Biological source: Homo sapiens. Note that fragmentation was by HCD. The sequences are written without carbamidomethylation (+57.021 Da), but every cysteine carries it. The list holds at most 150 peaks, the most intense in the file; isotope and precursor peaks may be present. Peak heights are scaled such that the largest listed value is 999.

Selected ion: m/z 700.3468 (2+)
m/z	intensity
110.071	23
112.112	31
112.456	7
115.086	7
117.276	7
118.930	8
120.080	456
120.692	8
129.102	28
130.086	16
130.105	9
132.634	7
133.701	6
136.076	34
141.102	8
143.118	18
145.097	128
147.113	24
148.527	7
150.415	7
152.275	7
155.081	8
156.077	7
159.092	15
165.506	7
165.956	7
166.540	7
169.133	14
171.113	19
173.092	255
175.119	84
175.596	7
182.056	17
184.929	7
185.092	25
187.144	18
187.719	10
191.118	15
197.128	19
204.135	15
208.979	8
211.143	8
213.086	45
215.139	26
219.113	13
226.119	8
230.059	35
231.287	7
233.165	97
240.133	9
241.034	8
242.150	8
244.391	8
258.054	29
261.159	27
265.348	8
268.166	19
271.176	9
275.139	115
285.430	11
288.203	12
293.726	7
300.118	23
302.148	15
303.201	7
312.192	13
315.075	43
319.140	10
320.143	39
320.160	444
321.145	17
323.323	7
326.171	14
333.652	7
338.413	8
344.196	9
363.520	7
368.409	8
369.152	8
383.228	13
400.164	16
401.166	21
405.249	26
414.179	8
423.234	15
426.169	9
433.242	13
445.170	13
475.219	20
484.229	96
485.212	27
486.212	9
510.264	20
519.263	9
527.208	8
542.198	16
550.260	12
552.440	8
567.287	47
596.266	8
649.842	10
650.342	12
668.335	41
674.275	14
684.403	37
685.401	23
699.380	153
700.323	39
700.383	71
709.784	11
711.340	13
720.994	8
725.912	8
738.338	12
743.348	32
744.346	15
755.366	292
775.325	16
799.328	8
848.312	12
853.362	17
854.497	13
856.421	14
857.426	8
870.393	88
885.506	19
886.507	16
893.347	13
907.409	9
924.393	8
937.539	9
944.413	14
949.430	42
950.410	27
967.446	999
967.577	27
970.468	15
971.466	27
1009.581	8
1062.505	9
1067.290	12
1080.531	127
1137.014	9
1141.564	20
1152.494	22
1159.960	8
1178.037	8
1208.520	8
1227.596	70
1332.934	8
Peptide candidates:
1) TAFLPDSTGSFTR - 0.99
PTMs: none
Elemental formula: C62H94N16O21
Monoisotopic mass: 1398.6779 Da
Precursor error: +0.8 ppm
Bond coverage: 10 of 12
Observed mass: 1398.679 Da
Order not shown by the fragments: T1-A2, F11-T12
Matched peaks: y1 at 175.12, y3 at 423.23, y4 at 510.26, y5 at 567.29, y6 at 668.34, y7 at 755.37, y8 at 870.39, y9 at 967.45, y9 2+ at 484.23, y10 at 1080.53, y11 at 1227.60, b2 at 173.09, b3 at 320.16, b4 at 433.24, y5-NH3 at 550.26, y7-NH3 at 738.34, y8-NH3 at 853.36, y9-H2O at 949.43, y9-NH3 at 950.41, y9-H2O 2+ at 475.22, b2-H2O at 155.08, b3-H2O at 302.15, a2 at 145.10, a4 at 405.25, PD-CO internal at 185.09, AF-CO internal at 191.12, LP internal at 211.14, PD internal at 213.09, AF internal at 219.11, FL-CO internal at 233.17, FL internal at 261.16, PDS internal at 300.12, LPD internal at 326.17, PDST internal at 401.17, imm. F at 120.08